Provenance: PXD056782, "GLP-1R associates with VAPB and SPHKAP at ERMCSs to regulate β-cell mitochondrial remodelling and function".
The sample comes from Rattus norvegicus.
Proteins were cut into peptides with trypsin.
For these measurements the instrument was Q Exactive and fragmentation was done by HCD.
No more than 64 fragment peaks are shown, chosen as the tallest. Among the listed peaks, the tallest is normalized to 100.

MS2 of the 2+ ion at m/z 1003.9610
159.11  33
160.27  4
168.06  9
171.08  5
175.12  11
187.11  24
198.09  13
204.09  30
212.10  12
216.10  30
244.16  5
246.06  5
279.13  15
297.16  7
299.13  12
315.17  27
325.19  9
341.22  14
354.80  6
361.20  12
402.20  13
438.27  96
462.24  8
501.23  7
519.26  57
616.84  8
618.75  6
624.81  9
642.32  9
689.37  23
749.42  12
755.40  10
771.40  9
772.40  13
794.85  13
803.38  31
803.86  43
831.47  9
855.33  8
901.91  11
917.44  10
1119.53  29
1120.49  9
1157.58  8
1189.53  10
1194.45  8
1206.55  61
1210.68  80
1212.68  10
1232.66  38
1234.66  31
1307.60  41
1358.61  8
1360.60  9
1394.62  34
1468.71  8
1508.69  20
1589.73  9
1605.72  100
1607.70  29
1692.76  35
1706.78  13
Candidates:
- SVQSPNSTSDSNNGLGTWR: 0.99
Calculated mass: 2005.9090 Da
Precursor mass error: -0.8 ppm
Explained intensity: 53%
Cleavages seen: 14 of 18
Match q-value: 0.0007
Measured neutral mass: 2005.907 Da
Peak annotations: y1+ = 175.12, y2+ = 361.20, y3+ = 462.24, y4+ = 519.26, y6+ = 689.37, y8+ = 917.44, y10+ = 1119.53, y11+ = 1206.55, y12+ = 1307.60, y13+ = 1394.62, y14+ = 1508.69, y15+ = 1605.72, y15++ = 803.38, y16+ = 1692.76, b2+ = 187.11, b3+ = 315.17, b4+ = 402.20, y11-NH3+ = 1189.53, y15-NH3++ = 794.85, y17-H2O++ = 901.91, b3-H2O+ = 297.16, a2+ = 159.11, internal-QS-H2O = 198.09, internal-PN = 212.10, internal-QS = 216.10, internal-SPN = 299.13